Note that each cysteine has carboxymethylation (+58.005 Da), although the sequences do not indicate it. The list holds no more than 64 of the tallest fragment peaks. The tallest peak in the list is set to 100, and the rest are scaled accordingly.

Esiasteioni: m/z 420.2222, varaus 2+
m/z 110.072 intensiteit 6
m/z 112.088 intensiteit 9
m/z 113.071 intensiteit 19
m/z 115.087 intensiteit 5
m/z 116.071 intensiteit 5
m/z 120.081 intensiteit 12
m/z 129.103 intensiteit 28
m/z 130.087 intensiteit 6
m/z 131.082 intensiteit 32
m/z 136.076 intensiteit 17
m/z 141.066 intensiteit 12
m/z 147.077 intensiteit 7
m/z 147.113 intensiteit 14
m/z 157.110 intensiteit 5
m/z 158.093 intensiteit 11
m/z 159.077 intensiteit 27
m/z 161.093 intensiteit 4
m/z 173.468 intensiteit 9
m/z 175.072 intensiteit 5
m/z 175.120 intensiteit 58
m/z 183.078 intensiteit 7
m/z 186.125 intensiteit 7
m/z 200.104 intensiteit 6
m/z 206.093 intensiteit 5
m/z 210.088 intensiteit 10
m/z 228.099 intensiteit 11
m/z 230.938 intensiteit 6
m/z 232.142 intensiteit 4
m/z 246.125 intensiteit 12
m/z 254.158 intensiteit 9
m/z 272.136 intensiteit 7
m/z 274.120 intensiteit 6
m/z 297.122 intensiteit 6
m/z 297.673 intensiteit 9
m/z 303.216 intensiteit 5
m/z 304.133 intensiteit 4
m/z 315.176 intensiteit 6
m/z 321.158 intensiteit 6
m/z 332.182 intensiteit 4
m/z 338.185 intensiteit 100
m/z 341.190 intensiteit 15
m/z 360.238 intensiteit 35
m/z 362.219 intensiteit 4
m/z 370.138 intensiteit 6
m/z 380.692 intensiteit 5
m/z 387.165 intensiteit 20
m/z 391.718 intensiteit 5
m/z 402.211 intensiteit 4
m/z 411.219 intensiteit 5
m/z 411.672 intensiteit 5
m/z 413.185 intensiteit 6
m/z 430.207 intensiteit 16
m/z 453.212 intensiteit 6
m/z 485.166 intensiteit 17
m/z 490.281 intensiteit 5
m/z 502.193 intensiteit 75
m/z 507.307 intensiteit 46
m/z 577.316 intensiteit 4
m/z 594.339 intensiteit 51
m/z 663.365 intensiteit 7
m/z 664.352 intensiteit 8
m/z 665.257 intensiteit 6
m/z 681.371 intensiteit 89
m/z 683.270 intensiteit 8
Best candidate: GTSSFGKR
Probability correct: 99%
Chemical formula: C35H58N12O12
Cleavages seen: 7 of 7
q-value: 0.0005
Protein match: Large ribosomal subunit protein eL37 (RPL37, P61927)
Species: Homo sapiens
Measured neutral mass: 838.430 Da
Marked peaks: 175.120 is y1, 303.216 is y2, 360.238 is y3, 507.307 is y4, 254.158 is y4 2+, 594.339 is y5, 297.673 is y5 2+, 681.371 is y6, 341.190 is y6 2+, 391.718 is y7 2+, 159.077 is b2, 157.110 is y1-H2O, 158.093 is y1-NH3, 490.281 is y4-NH3, 577.316 is y5-NH3, 663.365 is y6-H2O, 664.352 is y6-NH3, 332.182 is y6-H2O 2+, 141.066 is b2-H2O, 228.099 is b3-H2O, 131.082 is a2, 411.219 is p-H2O 2+, 147.077 is int SS-CO, 175.072 is int SS, 186.125 is int GK, 112.088 is immonium R-NH3, 120.081 is immonium F

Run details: The sample was prepared from Homo sapiens. Recorded for this sample: material: immortalized podocytes, streptavidin pulldown; treatment: BioID bait Rac1; genotype: wild type. enzyme=trypsin. Which instrument? Orbitrap Fusion.